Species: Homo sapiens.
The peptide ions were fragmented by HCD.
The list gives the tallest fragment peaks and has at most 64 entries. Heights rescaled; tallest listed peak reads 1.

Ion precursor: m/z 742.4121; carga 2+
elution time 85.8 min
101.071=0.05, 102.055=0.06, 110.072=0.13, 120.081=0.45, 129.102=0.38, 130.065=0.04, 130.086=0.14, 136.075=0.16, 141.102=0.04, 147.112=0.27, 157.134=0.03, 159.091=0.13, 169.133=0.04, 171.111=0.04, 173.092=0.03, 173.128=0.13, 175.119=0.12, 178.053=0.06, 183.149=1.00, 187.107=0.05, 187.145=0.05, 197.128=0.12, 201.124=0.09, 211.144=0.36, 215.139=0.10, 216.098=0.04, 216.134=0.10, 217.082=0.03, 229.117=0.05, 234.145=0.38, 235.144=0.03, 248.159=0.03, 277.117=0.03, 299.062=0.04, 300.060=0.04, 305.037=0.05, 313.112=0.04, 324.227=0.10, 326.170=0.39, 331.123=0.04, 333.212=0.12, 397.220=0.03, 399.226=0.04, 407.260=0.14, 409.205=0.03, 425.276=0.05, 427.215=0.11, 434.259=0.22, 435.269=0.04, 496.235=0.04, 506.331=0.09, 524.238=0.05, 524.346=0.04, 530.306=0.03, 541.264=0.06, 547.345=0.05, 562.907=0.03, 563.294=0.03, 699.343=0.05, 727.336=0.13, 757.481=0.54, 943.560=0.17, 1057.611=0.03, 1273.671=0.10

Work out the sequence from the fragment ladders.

Taking the precursor at m/z 742.4121 with its charge of 2+, we get a neutral mass of 1482.810 Da.

y series, reading in from the C-terminus, initial value water plus a proton (19.018):
y1 147.112: +128.094 = K
y2 234.145: +87.033 = S
y3 333.212: +99.067 = V
y4 434.259: +101.047 = T
y5 547.345: +113.086 = L/I
y7 757.481: +210.136 = a gap consistent with L/I + P
y8 943.560: +186.079 = W
y9 1057.611: +114.051 = N
y11 1273.671: +216.060 = a gap consistent with D + T, or E + S
Last y ion to MH+: 210.15 = a gap consistent with L/I + P

The b ladder begins at 1.007 (a proton) and is read from the N-terminus:
b2 211.144: +210.137 = a gap consistent with L/I + P
b3 326.170: +115.026 = D
b4 427.215: +101.045 = T
b5 541.264: +114.049 = N
b6 727.336: +186.072 = W

Together the steps give <gap 210.137>DTNW<gap 210.136>LTVSK, with each open stretch written as its mass. L = Leu or Ile.

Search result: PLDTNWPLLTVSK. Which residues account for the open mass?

PL accounts for the 210.137 gap (calc. 210.137).
PL accounts for the 210.136 gap (calc. 210.137).
The whole peptide comes to 1482.808 Da, against 1482.810 measured.

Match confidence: 0.99
Peaks accounted for:
- 129.102: y1-H2O+
- 130.086: y1-NH3+
- 147.112: y1+
- 159.091: imm W
- 173.128: TV-CO internal
- 183.149: a2+
- 187.107: VS internal
- 187.145: LT-CO internal
- 197.128: LT-H2O internal
- 201.124: TV internal
- 211.144: b2+
- 215.139: LT internal
- 216.098: TN internal
- 216.134: y2-H2O+
- 217.082: DT internal
- 229.117: LD internal
- 234.145: y2+
- 313.112: DTN-H2O internal
- 324.227: PLL internal
- 326.170: b3+
- 331.123: DTN internal
- 333.212: y3+
- 397.220: WPL internal
- 399.226: a4+
- 409.205: b4-H2O+
- 425.276: PLLT internal
- 427.215: b4+
- 434.259: y4+
- 524.238: b5-NH3+
- 524.346: PLLTV internal
- 541.264: b5+
- 547.345: y5+
- 699.343: a6+
- 727.336: b6+
- 757.481: y7+
- 943.560: y8+
- 1057.611: y9+
- 1273.671: y11+